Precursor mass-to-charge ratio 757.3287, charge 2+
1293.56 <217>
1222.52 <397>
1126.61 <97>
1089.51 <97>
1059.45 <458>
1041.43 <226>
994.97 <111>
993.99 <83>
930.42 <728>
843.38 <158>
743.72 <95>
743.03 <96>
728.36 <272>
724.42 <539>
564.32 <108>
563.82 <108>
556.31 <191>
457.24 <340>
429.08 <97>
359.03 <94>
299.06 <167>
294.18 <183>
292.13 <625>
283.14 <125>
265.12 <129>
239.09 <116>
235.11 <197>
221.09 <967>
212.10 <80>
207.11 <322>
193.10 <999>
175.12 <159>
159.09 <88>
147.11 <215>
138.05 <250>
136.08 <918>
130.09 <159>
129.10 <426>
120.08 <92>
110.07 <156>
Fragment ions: 147.11 -> y1, 294.18 -> y2, 457.24 -> y3, 556.31 -> y4, 728.36 -> y6, 843.38 -> y7, 930.42 -> y8, 1059.45 -> y9, 1222.52 -> y10, 1293.56 -> y11, 221.09 -> b2, 292.13 -> b3, 129.10 -> y1-H2O, 130.09 -> y1-NH3, 193.10 -> a2, 207.11 -> int(YA-CO), 235.11 -> int(YA), 120.08 -> immonium F, 136.08 -> immonium Y
Suggested sequence: GYAYESDGDVYFK (confidence 99%)
Modifications: none
Molecular formula: C70H92N14O24
Error: +1.3 ppm
Matched intensity: 72%
Backbone bonds with an ion: 10 of 12
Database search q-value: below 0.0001
Protein's organism: Bacillus atrophaeus

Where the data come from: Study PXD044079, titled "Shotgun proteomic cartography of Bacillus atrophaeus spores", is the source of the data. organism=Bacillus atrophaeus ATCC 9372. For digestion, trypsin was used. Acquisition was done on Q Exactive HF.